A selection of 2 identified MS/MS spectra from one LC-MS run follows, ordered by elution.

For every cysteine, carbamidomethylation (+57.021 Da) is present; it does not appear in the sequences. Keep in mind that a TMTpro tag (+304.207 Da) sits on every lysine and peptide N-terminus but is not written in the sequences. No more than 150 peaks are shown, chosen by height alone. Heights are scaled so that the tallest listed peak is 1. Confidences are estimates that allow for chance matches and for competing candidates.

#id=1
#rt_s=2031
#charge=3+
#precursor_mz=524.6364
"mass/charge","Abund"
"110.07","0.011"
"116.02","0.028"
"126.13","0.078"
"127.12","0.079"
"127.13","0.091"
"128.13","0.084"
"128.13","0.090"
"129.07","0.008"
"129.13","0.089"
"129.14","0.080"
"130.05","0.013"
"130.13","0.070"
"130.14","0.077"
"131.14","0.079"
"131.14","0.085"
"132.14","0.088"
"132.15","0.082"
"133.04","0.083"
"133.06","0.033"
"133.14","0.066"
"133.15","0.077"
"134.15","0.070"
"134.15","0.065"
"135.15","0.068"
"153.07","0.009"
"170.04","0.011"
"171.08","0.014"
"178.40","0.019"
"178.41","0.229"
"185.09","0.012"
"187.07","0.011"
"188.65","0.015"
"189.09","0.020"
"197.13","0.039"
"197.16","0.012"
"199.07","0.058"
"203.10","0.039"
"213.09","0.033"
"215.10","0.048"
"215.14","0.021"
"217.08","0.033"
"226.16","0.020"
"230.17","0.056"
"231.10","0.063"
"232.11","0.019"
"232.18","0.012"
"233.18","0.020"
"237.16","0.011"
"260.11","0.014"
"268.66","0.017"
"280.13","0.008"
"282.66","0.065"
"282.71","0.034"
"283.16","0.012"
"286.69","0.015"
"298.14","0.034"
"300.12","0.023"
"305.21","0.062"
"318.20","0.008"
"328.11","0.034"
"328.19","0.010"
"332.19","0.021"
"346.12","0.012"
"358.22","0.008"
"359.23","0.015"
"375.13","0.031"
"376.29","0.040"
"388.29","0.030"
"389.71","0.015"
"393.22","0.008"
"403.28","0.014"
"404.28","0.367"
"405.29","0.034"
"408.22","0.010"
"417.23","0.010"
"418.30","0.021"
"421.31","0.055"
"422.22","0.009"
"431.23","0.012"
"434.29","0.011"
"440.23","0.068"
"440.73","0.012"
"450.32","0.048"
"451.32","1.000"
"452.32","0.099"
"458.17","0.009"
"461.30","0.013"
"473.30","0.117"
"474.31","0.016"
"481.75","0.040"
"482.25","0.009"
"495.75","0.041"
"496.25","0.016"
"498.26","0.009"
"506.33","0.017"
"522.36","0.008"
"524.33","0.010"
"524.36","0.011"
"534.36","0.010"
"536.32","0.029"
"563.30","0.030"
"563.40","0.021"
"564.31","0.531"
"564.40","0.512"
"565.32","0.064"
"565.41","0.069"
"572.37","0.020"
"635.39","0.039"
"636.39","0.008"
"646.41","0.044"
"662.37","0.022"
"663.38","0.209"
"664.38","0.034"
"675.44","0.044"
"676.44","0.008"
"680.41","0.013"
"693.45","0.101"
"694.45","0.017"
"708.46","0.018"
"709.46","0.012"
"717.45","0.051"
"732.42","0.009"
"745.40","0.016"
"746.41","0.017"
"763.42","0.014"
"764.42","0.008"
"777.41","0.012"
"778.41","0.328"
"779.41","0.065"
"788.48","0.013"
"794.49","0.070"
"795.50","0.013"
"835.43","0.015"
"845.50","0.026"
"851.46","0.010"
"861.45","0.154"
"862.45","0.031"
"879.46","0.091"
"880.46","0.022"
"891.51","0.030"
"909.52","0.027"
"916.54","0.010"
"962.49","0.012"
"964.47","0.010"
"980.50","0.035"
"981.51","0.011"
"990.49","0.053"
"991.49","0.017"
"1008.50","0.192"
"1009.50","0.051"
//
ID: VCVDTEIK (confidence 99%)
Fragment matches:
mz,ion
451.32,y1
564.31,b2
564.40,y2
404.28,b1
778.41,b4
663.38,b3
1008.50,b6
861.45,b5-H2O
693.45,y3
452.32,y1 iso1
879.46,b5
127.13,reporter ion
128.13,reporter ion
129.13,reporter ion
132.14,reporter ion
131.14,reporter ion
128.13,reporter ion
133.04,immonium C(cam)
132.15,reporter ion
129.14,reporter ion
127.12,reporter ion
131.14,reporter ion
126.13,reporter ion
130.14,reporter ion
133.15,reporter ion
130.13,reporter ion
134.15,reporter ion
794.49,y4
565.41,y2 iso1
135.15,reporter ion
133.14,reporter ion
134.15,reporter ion
779.41,b4 iso1
565.32,b2 iso1
231.10,internal TE
305.21,cleaved tag
199.07,internal DT-H2O
990.49,b6-H2O
1009.50,b6 iso1
215.10,internal VD
675.44,y3-H2O
376.29,a1
203.10,internal TE-CO
635.39,a3
980.50,a6
664.38,b3 iso1
328.11,internal DTE-H2O
282.71,y2++
405.29,b1 iso1
213.09,internal TE-H2O
217.08,internal DT
375.13,internal CVD
862.45,b5-H2O iso1
891.51,y5-H2O
536.32,a2
909.52,y5
880.46,b5 iso1
226.16,y1++
189.09,internal DT-CO
232.11,internal CV-CO
694.45,y3 iso1
991.49,b6-H2O iso1
260.11,internal CV
795.50,y4 iso1
346.12,internal DTE
434.29,y1-NH3
981.51,a6 iso1
851.46,a5
636.39,a3 iso1
676.44,y3-H2O iso1

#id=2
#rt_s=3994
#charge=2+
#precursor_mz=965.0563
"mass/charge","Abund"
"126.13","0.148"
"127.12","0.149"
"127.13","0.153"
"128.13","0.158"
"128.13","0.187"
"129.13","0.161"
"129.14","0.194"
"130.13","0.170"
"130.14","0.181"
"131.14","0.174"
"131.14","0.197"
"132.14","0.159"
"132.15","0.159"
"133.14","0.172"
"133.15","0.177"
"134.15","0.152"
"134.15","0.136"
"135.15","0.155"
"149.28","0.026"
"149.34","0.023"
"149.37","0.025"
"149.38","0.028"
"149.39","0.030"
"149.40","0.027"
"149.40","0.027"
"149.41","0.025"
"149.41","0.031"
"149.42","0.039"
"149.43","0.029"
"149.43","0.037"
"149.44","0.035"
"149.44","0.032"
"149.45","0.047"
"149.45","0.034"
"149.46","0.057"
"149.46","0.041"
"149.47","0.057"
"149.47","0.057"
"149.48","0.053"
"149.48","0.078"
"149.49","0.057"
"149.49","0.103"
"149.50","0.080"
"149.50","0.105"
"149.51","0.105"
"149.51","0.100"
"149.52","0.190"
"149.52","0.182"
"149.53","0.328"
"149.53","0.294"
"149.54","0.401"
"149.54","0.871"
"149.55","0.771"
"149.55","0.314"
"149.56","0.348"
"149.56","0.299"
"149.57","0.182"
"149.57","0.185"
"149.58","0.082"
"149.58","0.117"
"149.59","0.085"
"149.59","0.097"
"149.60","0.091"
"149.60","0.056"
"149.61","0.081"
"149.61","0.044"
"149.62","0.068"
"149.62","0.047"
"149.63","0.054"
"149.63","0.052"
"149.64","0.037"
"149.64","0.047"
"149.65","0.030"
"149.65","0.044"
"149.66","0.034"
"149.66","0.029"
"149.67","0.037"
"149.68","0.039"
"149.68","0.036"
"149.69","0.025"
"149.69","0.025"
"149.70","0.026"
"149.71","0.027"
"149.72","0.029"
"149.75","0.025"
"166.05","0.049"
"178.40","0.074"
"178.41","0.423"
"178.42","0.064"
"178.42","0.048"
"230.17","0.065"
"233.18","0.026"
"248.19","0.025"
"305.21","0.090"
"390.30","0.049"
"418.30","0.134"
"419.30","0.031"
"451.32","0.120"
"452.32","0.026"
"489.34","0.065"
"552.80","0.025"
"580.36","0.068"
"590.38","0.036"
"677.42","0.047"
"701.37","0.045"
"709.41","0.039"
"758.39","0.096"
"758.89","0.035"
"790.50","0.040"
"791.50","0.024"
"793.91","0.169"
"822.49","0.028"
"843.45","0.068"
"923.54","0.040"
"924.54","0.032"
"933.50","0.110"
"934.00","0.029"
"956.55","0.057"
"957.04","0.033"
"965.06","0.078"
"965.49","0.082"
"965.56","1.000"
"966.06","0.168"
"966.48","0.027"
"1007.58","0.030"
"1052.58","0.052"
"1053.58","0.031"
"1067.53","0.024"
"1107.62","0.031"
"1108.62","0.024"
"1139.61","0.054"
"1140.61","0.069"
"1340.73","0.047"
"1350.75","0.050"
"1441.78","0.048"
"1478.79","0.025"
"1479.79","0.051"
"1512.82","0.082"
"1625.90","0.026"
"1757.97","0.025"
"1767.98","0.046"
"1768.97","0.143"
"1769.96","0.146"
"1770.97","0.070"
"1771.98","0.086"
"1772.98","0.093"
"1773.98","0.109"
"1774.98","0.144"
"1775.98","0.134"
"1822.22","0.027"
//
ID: LATSISETLEEK (confidence 90%)
Fragment matches:
mz,ion
131.14,reporter ion
129.14,reporter ion
128.13,reporter ion
130.14,reporter ion
133.15,reporter ion
131.14,reporter ion
133.14,reporter ion
130.13,reporter ion
129.13,reporter ion
132.14,reporter ion
132.15,reporter ion
128.13,reporter ion
135.15,reporter ion
127.13,reporter ion
134.15,reporter ion
127.12,reporter ion
126.13,reporter ion
134.15,reporter ion
418.30,b1
451.32,y1
305.21,cleaved tag
965.06,p++
1140.61,y7 iso1
580.36,y2
489.34,b2
956.55,p-NH3++
1139.61,y7
1052.58,y6
390.30,a1
677.42,b4
790.50,b5
923.54,y5
709.41,y3
590.38,b3
924.54,y5 iso1
1053.58,y6 iso1
1107.62,b8
419.30,b1 iso1
822.49,y4
452.32,y1 iso1
1478.79,b11
1108.62,b8 iso1
791.50,b5 iso1

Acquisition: The biological source of the sample is Homo sapiens. Conditions of this sample: strain: HCT116; material: cell lysate; extract: soluble fraction after 48-58 °C heat gradient; multiplexed treatments: water control, O-acetyl-ADP-ribose, ADP-ribose, nicotinamide, NAD, AMP (1 mM each). Digestion: trypsin. The spectra come from Orbitrap Fusion Lumos, and fragmentation was by HCD.